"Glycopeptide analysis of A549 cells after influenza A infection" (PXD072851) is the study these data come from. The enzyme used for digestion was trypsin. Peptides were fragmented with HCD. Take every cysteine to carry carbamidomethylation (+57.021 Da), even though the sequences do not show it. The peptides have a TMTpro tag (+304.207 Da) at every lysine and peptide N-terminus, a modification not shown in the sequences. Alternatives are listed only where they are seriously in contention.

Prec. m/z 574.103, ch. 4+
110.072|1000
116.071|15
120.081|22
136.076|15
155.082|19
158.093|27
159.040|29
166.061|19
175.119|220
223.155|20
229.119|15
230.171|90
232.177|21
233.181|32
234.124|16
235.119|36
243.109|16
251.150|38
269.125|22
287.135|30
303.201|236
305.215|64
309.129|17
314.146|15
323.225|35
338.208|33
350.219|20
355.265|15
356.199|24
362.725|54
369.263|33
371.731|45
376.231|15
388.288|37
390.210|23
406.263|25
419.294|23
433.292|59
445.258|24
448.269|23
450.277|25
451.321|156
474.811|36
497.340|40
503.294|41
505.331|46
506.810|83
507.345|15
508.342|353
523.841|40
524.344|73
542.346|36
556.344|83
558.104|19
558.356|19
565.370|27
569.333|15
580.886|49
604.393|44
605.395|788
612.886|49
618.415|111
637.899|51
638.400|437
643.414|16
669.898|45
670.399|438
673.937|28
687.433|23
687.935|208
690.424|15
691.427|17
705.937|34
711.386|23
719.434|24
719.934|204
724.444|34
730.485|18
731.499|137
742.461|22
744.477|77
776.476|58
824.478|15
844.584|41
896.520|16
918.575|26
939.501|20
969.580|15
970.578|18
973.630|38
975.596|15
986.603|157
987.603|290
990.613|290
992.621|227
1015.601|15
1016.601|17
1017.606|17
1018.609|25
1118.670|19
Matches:
* KQM(ox)VIDVLHPGK	99%
PTMs: oxidation on M3 | Molecular formula: C85[13C]21H180N20[15N]6O26S | Theoretical neutral mass: 2292.3809 Da | Bond coverage: 11 of 11 | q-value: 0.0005 | Protein match: Small ribosomal subunit protein eS24 (RPS24, P62847) | Residues: 21-32 | Residues the ladder does not order: none
Peak labels: 110.07 is Imm-H, 155.08 is int. PG, 223.16 is int. LH-CO, 229.12 is int. ID, 235.12 is int. HP, 251.15 is int. LH, 303.20 is y3^2, 305.22 is cleaved tag, 350.22 is int. VLH, 369.26 is b1^2, 371.73 is y4^2, 433.29 is b2^2, 451.32 is y1, 506.81 is b3^2, 508.34 is y2, 556.34 is b4^2, 558.10 is parent-CH4SO^4, 558.36 is parent-CH4SO^4 M+1, 605.40 is y3, 612.89 is b5^2, 670.40 is b6^2, 719.93 is b7^2, 724.44 is y4-H2O, 742.46 is y4, 776.48 is b8^2